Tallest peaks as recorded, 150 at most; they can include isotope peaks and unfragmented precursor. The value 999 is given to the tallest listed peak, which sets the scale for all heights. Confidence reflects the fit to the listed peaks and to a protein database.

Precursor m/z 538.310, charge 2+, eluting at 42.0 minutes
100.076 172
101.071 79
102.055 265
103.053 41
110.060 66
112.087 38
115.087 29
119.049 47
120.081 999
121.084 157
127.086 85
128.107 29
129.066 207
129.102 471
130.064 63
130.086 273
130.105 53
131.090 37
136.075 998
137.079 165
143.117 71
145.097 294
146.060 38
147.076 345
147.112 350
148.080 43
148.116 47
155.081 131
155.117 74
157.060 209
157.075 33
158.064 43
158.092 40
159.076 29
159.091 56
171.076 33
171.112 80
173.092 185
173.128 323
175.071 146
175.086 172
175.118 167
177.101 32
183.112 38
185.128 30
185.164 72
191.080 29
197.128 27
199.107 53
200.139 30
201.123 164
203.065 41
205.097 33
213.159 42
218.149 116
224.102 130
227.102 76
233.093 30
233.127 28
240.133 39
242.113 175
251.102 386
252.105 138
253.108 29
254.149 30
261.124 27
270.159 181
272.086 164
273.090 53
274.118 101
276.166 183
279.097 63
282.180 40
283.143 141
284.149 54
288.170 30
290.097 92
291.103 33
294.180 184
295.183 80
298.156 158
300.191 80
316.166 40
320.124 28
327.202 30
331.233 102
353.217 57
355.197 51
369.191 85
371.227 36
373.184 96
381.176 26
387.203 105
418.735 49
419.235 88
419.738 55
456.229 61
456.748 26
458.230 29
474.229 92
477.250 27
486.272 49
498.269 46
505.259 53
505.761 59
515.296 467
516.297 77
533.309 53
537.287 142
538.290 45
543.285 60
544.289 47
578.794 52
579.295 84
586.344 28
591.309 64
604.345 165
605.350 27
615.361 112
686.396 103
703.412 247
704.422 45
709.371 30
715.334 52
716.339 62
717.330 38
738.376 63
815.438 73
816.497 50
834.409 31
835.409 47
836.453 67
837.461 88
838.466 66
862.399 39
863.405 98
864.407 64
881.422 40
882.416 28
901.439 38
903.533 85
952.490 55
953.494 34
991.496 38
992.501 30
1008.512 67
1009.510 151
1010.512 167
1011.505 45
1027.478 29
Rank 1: ATSIVAW[Oxidation]LAK, probability 0.90
Bond coverage: 8 of 9 | Source protein: Alpha-2-macroglobulin-like protein 1 (A2ML1, A8K2U0) | Protein positions: 1218-1227 | Taxon: Homo sapiens | Order taken from the database: A1-T2
Peak assignments: 129.10 -> y1-H2O, 130.09 -> y1-NH3, 130.11 -> y1-H2O isotope, 131.09 -> y1-NH3 isotope, 145.10 -> a2, 147.11 -> y1, 148.12 -> y1 isotope, 155.08 -> b2-H2O, 159.09 -> imm. W, 173.09 -> b2, 200.14 -> y2-H2O, 201.12 -> y2-NH3, 218.15 -> y2, 242.11 -> b3-H2O, 331.23 -> y3, 355.20 -> b4-H2O, 515.30 -> y4-H2O, 516.30 -> y4-H2O isotope, 533.31 -> y4, 604.35 -> y5, 605.35 -> y5 isotope, 703.41 -> y6, 704.42 -> y6 isotope, 816.50 -> y7, 903.53 -> y8

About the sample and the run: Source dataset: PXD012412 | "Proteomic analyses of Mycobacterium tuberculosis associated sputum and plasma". Species listed for the study: Mycobacterium tuberculosis and Homo sapiens. Sample details: extract: FASP tryptic digest. The protease here was trypsin. Tandem mass spectra were obtained on Q Exactive by means of HCD fragmentation.